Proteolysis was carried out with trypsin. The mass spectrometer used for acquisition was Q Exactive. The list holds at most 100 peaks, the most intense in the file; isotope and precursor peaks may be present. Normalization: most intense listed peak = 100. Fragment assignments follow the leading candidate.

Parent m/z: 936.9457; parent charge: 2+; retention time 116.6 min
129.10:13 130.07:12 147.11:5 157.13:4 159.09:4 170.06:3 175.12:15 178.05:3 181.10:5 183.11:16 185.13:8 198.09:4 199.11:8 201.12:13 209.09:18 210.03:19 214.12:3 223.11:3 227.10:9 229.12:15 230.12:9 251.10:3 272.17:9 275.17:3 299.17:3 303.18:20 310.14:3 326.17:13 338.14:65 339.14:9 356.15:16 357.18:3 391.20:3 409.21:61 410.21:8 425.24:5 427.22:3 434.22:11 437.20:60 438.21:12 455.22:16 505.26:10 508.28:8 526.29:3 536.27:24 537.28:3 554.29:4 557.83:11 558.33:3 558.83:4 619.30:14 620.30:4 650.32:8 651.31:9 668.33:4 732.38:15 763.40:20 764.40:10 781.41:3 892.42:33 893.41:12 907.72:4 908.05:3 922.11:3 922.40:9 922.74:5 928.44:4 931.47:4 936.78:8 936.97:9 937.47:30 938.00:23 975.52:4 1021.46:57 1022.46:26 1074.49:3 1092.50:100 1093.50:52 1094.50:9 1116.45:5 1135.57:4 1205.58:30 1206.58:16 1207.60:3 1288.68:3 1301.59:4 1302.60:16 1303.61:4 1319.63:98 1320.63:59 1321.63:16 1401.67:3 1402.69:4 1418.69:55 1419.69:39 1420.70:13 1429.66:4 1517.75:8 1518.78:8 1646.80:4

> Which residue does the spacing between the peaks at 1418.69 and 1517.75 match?
A difference of 99.06 is observed; it matches valine (V), residue mass 99.07.

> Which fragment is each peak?
int. LA-CO 157.13, y1 175.12, int. LA 185.13, a2 199.11, int. EV-CO 201.12, b2-H2O 209.09, int. VN 214.12, b2 227.10, int. EV 229.12, int. NLA 299.17, y3 303.18, int. PEV 326.17, b3-H2O 338.14, b3-H2O isotope 339.14, b3 356.15, int. PEVV 425.24, a4 427.22, y4 434.22, b4-H2O 437.20, b4-H2O isotope 438.21, b4 455.22, y5 505.26, a5 526.29, b5-H2O 536.27, b5-H2O isotope 537.28, b5 554.29, y6 619.30, y6 isotope 620.30, b6-H2O 650.32, b6-NH3 651.31, b6 668.33, y7 732.38, b7-H2O 763.40, b7-H2O isotope 764.40, b7 781.41, y8 892.42, y8 isotope 893.41, prec-NH3++ 928.44, y9 1021.46, y9 isotope 1022.46, y10-H2O 1074.49, y10 1092.50, y10 isotope 1093.50, y10 2nd isotope 1094.50, y11 1205.58, y11 isotope 1206.58, y12-NH3 1302.60, y12-NH3 isotope 1303.61, y12 1319.63, y12 isotope 1320.63, y12 2nd isotope 1321.63, y13-NH3 1401.67, y13 1418.69, y13 isotope 1419.69, y13 2nd isotope 1420.70, y14 1517.75, y15 1646.80

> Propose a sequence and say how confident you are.
EPEVVNLAEC[+57.0215]LNAMGAR - strong, 90%

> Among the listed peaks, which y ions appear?
y1, y3, y4, y5, y6, y7, y8, y9, y10, y11, y12, y13, y14 and y15.

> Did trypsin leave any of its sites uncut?
None.

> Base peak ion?
The peak at m/z 1092.50 comes from y10, that is, the last 10 residues (AECLNAMGAR), charge 1+.